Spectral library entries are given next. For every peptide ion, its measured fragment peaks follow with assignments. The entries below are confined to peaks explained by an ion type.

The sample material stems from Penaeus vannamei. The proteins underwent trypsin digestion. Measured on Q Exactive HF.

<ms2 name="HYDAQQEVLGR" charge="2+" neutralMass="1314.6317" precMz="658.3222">
<Mz>110.07 136.08 175.12 232.14 273.13 301.13 398.15 416.15 444.29 701.39 829.45 900.49 1015.52 1178.58</Mz>
<I>100 9 14 7 43 27 8 4 6 6 4 22 36 19</I>
<ann>"immonium H" "immonium Y" "y1" "y2" "a2" "b2" "b3-H2O" "b3" "y4" "y6" "y7" "y8" "y9" "y10"</ann>
</ms2>
Confidence in the match: secure

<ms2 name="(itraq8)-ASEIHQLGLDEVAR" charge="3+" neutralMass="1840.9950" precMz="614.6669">
<Mz>101.07 102.06 110.07 175.12 305.21 421.73 474.27 485.76 574.30 592.32 705.40 759.40 872.48 983.52 1000.54</Mz>
<I>16 15 100 27 39 27 14 33 10 52 39 38 38 13 16</I>
<ann>"immonium Q" "immonium E" "immonium H" "y1" "whole tag" "b5²⁺" "y4" "b6²⁺" "b3-H2O" "b3" "b4" "y7" "y8" "y9-NH3" "y9"</ann>
</ms2>
Confidence in the match: secure

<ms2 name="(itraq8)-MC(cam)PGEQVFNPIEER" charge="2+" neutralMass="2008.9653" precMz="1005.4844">
<Mz>101.07 133.04 175.12 304.16 596.28 643.34 757.39 904.45 1007.46 1131.59 1414.70 1574.73</Mz>
<I>18 19 100 53 79 43 19 30 19 21 90 42</I>
<ann>"immonium Q" "immonium C(cam)" "y1" "y2" "b2" "y5" "y6" "y7" "b6" "y9" "y12" "y13"</ann>
</ms2>
Confidence in the match: secure

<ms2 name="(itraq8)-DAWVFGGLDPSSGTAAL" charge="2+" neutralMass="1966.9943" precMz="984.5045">
<Mz>132.10 159.09 203.14 254.11 272.12 420.23 463.27 491.27 501.23 649.36 677.35 703.36 776.42 923.48 980.50 1037.53 1150.62 1265.63</Mz>
<I>10 25 15 18 9 71 9 55 15 31 94 15 96 46 17 27 26 100</I>
<ann>"y1" "immonium W" "y2" "internal PSS-H2O" "internal PSS" "b1" "a2" "b2" "internal PSSGTA" "a3" "b3" "y8" "b4" "b5" "b6" "b7" "b8" "b9"</ann>
</ms2>
Confidence in the match: secure